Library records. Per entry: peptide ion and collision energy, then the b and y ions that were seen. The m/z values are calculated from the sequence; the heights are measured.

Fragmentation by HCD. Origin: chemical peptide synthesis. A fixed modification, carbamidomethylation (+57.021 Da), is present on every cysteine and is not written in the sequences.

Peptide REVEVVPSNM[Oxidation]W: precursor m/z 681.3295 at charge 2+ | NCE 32
205.0972	70	y1
286.1510	10	b2
352.1326	110	y2
385.2194	10	b3
466.1755	40	y3
514.2620	120	b4
553.2075	20	y4
579.2846	60	b10^2
613.3304	270	b5
650.2603	360	y5
712.3988	999	b6
749.3287	40	y6
896.4836	60	b8
1010.5266	160	b9
1157.5619	50	b10

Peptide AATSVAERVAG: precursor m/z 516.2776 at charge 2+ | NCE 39
143.0815	340	b2
147.0764	50	y2
244.1292	100	b3
331.1612	20	b4
402.2459	160	y4
531.2885	200	y5
602.3256	999	y6
701.3940	400	y7
786.4105	50	b8
788.4261	380	y8
889.4738	160	y9
960.5109	20	y10

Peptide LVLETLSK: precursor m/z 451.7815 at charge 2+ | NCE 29
147.1128	20	y1
213.1598	280	b2
234.1448	90	y2
345.7053	20	y6^2
347.2289	50	y3
448.2766	140	y4
577.3192	140	y5
690.4033	999	y6
789.4716	150	y7

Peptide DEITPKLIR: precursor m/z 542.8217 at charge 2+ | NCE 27
175.1190	90	y1
245.0768	629	b2
288.2030	30	y2
313.7210	150	y5^2
358.1609	290	b3
364.2449	380	y6^2
401.2871	40	y3
420.7869	370	y7^2
459.2086	260	b4
485.3082	230	y8^2
529.3820	40	y4
626.4348	999	y5
727.4825	509	y6
797.4404	20	b7
840.5665	190	y7
910.5244	20	b8

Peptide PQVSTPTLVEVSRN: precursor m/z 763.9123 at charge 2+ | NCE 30
133.0608	20	y1
226.1186	999	b2
325.1870	430	b3
376.1939	50	y3
412.2191	110	b4
475.2623	60	y4
507.7826	30	y9^2
513.2667	110	b5
604.3049	120	y5
697.8856	20	b13^2
703.3734	80	y6
715.3859	10	y13^2
816.4574	40	y7
917.5051	20	y8
923.5197	20	b9
1014.5579	929	y9
1115.6055	180	y10
1151.6306	20	b11
1202.6376	579	y11
1301.7059	430	y12
1429.7645	30	y13

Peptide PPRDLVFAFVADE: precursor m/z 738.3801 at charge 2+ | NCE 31
148.0604	290	y1
263.0874	420	y2
334.1245	220	y3
339.7003	40	b6^2
351.2139	20	b3
413.2345	160	b7^2
433.1929	150	y4
448.7531	989	b8^2
466.2408	50	b4
522.2873	999	b9^2
571.8215	340	b10^2
579.3250	70	b5
580.2613	50	y5
607.3400	100	b11^2
651.2985	30	y6
664.8535	350	b12^2
678.3933	260	b6
825.4617	210	b7
896.4988	799	b8
1043.5673	769	b9
1142.6357	290	b10
1213.6729	150	b11
1328.6997	20	b12
1378.7002	30	y12

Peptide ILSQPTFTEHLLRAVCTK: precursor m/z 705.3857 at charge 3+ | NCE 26
147.1128	33	y1
227.1754	198	b2
314.2074	33	b3
408.1911	22	y3
442.2660	33	b4
549.3160	11	y9^2
664.3612	22	y11^2
737.8954	33	y12^2
788.4193	22	y13^2
836.9456	999	y14^2
847.4818	22	y7
900.9749	44	y15^2
944.4909	648	y16^2
1001.0330	77	y17^2
1097.6248	22	y9